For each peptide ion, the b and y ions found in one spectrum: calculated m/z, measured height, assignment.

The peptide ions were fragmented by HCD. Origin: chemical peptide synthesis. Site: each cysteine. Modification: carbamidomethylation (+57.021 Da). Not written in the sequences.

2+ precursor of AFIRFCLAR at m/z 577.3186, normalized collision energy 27
175.119 : 100 (y1+)
219.113 : 39 (b2+)
246.156 : 6 (y2+)
332.197 : 5 (b3+)
359.240 : 10 (y3+)
398.202 : 5 (b6++)
411.724 : 8 (y6++)
454.744 : 9 (b7++)
468.266 : 8 (y7++)
488.298 : 22 (b4+)
490.263 : 8 (b8++)
519.271 : 18 (y4+)
541.800 : 7 (y8++)
635.366 : 4 (b5+)
666.339 : 43 (y5+)
795.397 : 17 (b6+)
908.481 : 27 (b7+)
979.518 : 81 (b8+)

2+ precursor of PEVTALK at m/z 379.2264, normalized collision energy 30
147.113 : 100 (y1+)
227.103 : 35 (b2+)
260.197 : 44 (y2+)
326.171 : 15 (b3+)
331.234 : 11 (y3+)
427.219 : 5 (b4+)
432.282 : 13 (y4+)
498.256 : 9 (b5+)
531.350 : 21 (y5+)
660.393 : 23 (y6+)

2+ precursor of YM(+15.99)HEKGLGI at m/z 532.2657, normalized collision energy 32
132.102 : 17 (y1+)
189.123 : 41 (y2+)
311.106 : 15 (b2+)
353.155 : 2 (b5++)
377.216 : 70 (y7++)
381.666 : 4 (b6++)
438.208 : 18 (b7++)
448.165 : 8 (b3+)
450.734 : 29 (y8++)
466.718 : 14 (b8++)
487.324 : 32 (y5+)
577.208 : 10 (b4+)
616.366 : 27 (y6+)
705.302 : 5 (b5+)
753.425 : 100 (y7+)
762.324 : 17 (b6+)
875.408 : 15 (b7+)
900.461 : 4 (y8+)
932.429 : 8 (b8+)

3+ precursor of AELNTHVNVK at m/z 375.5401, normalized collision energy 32
147.113 : 100 (y1+)
201.087 : 80 (b2+)
246.181 : 36 (y2+)
298.679 : 40 (y5++)
349.203 : 43 (y6++)
360.224 : 80 (y3+)
406.225 : 45 (y7++)
440.220 : 4 (b8++)
459.293 : 88 (y4+)
462.767 : 24 (y8++)
527.288 : 2 (y9++)
596.352 : 75 (y5+)
697.399 : 52 (y6+)
811.442 : 41 (y7+)
879.432 : 2 (b8+)
924.526 : 1 (y8+)

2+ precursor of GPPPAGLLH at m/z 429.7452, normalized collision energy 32
155.081 : 68 (b2+)
156.077 : 24 (y1+)
252.134 : 8 (b3+)
269.161 : 16 (y2+)
304.182 : 7 (y6++)
349.187 : 1 (b4+)
352.708 : 11 (y7++)
382.245 : 2 (y3+)
401.235 : 2 (y8++)
439.266 : 8 (y4+)
510.303 : 7 (y5+)
607.356 : 41 (y6+)
704.409 : 100 (y7+)

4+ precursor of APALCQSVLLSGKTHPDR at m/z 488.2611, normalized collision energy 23
169.097 : 8 (b2+)
175.119 : 4 (y1+)
194.103 : 4 (y3++)
240.134 : 5 (b3+)
299.823 : 3 (y8+++)
337.517 : 10 (y9+++)
353.218 : 3 (b4+)
375.212 : 16 (y10+++)
387.199 : 8 (y3+)
405.714 : 16 (y7++)
408.235 : 3 (y11+++)
437.246 : 1 (y12+++)
449.230 : 59 (y8++)
505.773 : 79 (y9++)
513.249 : 3 (b5+)
521.949 : 2 (b15+++)
524.258 : 4 (y4+)
533.275 : 15 (y14+++)
562.315 : 100 (y10++)
570.970 : 7 (y15+++)
594.649 : 17 (y16+++)
611.849 : 13 (y11++)
625.305 : 6 (y5+)
627.000 : 9 (y17+++)
641.308 : 6 (b6+)
655.365 : 8 (y12++)
719.394 : 6 (y13++)
728.340 : 17 (b7+)
782.419 : 1 (b15++)
799.409 : 8 (y14++)
827.408 : 19 (b8+)
897.454 : 3 (y8+)
940.492 : 9 (b9+)

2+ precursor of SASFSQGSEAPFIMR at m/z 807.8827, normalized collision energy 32
159.076 : 16 (b2+)
175.119 : 11 (y1+)
246.108 : 20 (b3+)
306.159 : 14 (y2+)
393.177 : 3 (b4+)
419.243 : 6 (y3+)
480.209 : 4 (b5+)
566.312 : 3 (y4+)
608.267 : 1 (b6+)
663.365 : 51 (y5+)
665.289 : 1 (b7+)
734.402 : 39 (y6+)
863.444 : 18 (y7+)
950.476 : 25 (y8+)
1007.498 : 100 (y9+)
1135.556 : 29 (y10+)
1222.589 : 56 (y11+)
1369.657 : 6 (y12+)
1456.689 : 4 (y13+)

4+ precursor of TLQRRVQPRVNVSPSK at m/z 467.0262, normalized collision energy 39
147.113 : 54 (y1+)
166.102 : 1 (y3++)
215.139 : 6 (b2+)
234.145 : 14 (y2+)
328.204 : 10 (b5++)
331.198 : 18 (y3+)
343.198 : 9 (b3+)
377.738 : 3 (b6++)
379.232 : 9 (b9+++)
412.255 : 4 (b10+++)
418.230 : 6 (y4+)
441.767 : 13 (b7++)
450.269 : 100 (b11+++)
456.269 : 5 (y12+++)
483.292 : 28 (b12+++)
492.285 : 6 (y9++)
499.299 : 6 (b4+)
512.302 : 79 (b13+++)
544.653 : 17 (b14+++)
550.989 : 5 (y14+++)
568.344 : 7 (b9++)
573.664 : 23 (b15+++)
617.878 : 3 (b10++)
674.900 : 6 (b11++)
724.434 : 6 (b12++)
767.950 : 1 (b13++)

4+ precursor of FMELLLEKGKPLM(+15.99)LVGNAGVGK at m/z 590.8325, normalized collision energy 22
204.134 : 1 (y2+)
279.116 : 14 (b2+)
351.201 : 1 (y8++)
408.159 : 2 (b3+)
481.260 : 1 (y10++)
495.625 : 1 (y15+++)
516.284 : 2 (b13+++)
521.243 : 1 (b4+)
538.640 : 1 (y16+++)
545.304 : 1 (y6+)
553.979 : 3 (b14+++)
576.334 : 2 (y17+++)
586.329 : 4 (y12++)
587.001 : 4 (b15+++)
602.326 : 10 (y7+)
614.029 : 2 (y18+++)
634.327 : 1 (b5+)
651.724 : 7 (y19+++)
667.702 : 1 (b18+++)
678.887 : 1 (y14++)
694.738 : 100 (y20+++)
701.394 : 2 (y8+)
738.418 : 29 (y21+++)
738.739 : 34 (b21+++)
742.935 : 1 (y15++)
807.456 : 1 (y16++)
814.478 : 1 (y9+)
830.464 : 2 (b14++)
1029.560 : 1 (b19++)

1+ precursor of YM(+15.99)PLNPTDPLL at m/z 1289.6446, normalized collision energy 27
311.106 : 18 (b2+)
342.239 : 23 (y3+)
521.243 : 20 (b4+)
635.286 : 39 (b5+)
655.366 : 100 (y6+)
769.409 : 28 (y7+)
882.493 : 10 (y8+)
948.413 : 45 (b8+)
979.546 : 79 (y9+)

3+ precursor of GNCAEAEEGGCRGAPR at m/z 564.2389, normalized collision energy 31
172.072 : 12 (b2+)
175.119 : 2 (y1+)
272.172 : 3 (y2+)
278.669 : 1 (y5++)
332.102 : 13 (b3+)
343.209 : 1 (y3+)
358.685 : 1 (y6++)
387.195 : 2 (y7++)
400.230 : 3 (y4+)
403.139 : 2 (b4+)
415.706 : 14 (y8++)
480.227 : 18 (y9++)
532.182 : 1 (b5+)
544.749 : 25 (y10++)
580.267 : 81 (y11++)
644.789 : 100 (y12++)
680.307 : 87 (y13++)
760.322 : 38 (y14++)
830.405 : 1 (y8+)